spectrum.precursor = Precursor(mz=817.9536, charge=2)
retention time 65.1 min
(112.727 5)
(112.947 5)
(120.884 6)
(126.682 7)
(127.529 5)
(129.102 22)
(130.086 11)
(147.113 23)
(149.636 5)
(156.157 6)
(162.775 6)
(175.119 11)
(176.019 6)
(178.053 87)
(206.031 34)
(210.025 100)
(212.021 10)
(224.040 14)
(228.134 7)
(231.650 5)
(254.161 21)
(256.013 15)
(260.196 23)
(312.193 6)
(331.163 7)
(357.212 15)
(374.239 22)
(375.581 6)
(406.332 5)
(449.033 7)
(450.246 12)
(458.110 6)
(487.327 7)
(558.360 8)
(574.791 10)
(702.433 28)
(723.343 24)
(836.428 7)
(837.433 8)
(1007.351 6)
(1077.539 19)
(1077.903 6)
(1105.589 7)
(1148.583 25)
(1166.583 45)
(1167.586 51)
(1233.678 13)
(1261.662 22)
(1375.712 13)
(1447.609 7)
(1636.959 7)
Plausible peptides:
1) RPHTTGLNAEAINLK	0.90
Chemical formula: C70H119N23O22 | Error: +1.6 ppm | Intensity explained: 29% | From protein: Dihydrolipoyl dehydrogenase (LtaPh_3235200, A0A640KRD1) | Taxon: Leishmania tarentolae | Precursor neutral mass: 1633.893 Da | Residues whose order the peaks leave open: R1-P2, H3-E10
Assigned peaks:
y1-H2O	129.10
y1-NH3	130.09
y1	147.11
b2	254.16
y2	260.20
y3-NH3	357.21
y3	374.24
y4	487.33
y5	558.36
b11²⁺	574.79
b10	1077.54
b11	1148.58
b12	1261.66
b13	1375.71

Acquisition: The study's record names Leishmania tarentolae and Trypanosoma cruzi cruzi. The proteins underwent trypsin digestion. Spectra were recorded on Q Exactive using HCD fragmentation.